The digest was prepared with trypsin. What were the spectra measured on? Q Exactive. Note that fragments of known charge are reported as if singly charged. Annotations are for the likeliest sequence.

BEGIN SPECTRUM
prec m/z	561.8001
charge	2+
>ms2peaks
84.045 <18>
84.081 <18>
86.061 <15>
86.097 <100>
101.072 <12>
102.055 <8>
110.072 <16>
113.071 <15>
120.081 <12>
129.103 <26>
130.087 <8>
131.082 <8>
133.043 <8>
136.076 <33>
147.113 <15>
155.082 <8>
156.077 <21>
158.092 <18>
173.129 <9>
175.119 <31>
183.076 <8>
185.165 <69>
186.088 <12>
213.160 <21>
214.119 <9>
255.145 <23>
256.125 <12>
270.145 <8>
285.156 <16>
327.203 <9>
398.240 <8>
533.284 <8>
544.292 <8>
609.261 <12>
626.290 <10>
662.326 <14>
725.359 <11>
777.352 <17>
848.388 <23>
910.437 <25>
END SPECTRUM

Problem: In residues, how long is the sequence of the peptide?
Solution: The peptide is 10 residues long.

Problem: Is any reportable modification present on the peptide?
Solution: No modification to report.

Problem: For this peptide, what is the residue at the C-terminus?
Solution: Histidine, symbol H.

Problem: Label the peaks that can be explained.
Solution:
84.045	immonium Q-NH3
86.097	immonium L/I
101.072	immonium Q
110.072	immonium H
156.077	y1
158.092	int. NA-CO
185.165	a2
186.088	int. NA
213.160	b2
214.119	int. VN
255.145	y2
285.156	int. VNA
327.203	b3
398.240	b4
609.261	y5-NH3
626.290	y5
725.359	y6
910.437	y8

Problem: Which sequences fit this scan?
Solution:
1) LVNAVQQDVH - 99%

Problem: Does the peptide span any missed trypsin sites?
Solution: No missed cleavages.